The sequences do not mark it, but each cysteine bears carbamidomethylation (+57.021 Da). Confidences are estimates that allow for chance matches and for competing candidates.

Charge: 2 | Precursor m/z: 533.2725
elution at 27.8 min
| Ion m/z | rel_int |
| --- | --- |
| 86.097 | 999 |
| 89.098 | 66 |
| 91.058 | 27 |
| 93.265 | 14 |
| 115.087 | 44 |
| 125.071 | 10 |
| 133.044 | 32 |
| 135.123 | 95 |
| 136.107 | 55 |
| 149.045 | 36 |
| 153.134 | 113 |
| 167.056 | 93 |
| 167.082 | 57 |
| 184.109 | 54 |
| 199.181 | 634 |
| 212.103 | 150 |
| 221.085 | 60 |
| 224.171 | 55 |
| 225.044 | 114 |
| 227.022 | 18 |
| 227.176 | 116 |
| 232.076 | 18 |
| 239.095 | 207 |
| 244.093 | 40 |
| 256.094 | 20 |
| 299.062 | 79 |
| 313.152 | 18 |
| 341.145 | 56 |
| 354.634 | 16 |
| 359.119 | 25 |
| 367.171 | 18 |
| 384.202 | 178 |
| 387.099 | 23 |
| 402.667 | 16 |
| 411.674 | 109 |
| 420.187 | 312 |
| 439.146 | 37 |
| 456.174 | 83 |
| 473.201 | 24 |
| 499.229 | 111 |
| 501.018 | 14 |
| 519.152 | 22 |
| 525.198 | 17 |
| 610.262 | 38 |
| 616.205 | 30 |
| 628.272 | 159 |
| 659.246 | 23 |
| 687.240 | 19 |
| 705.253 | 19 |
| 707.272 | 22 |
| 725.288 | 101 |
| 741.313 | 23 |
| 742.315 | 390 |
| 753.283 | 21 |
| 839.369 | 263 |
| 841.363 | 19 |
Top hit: LLPNEDCAK(+6.02)
Reliability: 0.99
Calculated monoisotopic mass: 1064.5268 Da | Explained intensity: 79% | Backbone bonds with an ion: 7 of 8
Fragment matches: 86.097 [imm. L/I], 133.044 [imm. C(cam)], 135.123 [y1-H2O], 136.107 [y1-NH3], 153.134 [y1], 184.109 [PN-CO internal], 199.181 [a2], 212.103 [PN internal], 224.171 [y2], 227.176 [b2], 232.076 [CA internal], 244.093 [NE internal], 341.145 [PNE internal], 359.119 [NED internal], 367.171 [y3-NH3], 384.202 [y3], 411.674 [y7-NH3 2+], 420.187 [y7 2+], 456.174 [PNED internal], 499.229 [y4], 519.152 [NEDC internal], 610.262 [y5-H2O], 616.205 [PNEDC internal], 628.272 [y5], 687.240 [PNEDCA internal], 725.288 [y6-NH3], 742.315 [y6], 839.369 [y7]

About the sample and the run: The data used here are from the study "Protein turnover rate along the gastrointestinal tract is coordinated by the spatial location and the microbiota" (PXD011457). Sample from Mus musculus. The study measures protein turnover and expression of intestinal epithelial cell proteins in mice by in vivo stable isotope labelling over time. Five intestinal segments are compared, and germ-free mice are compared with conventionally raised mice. The protease used was trypsin. The spectra were recorded with HCD fragmentation.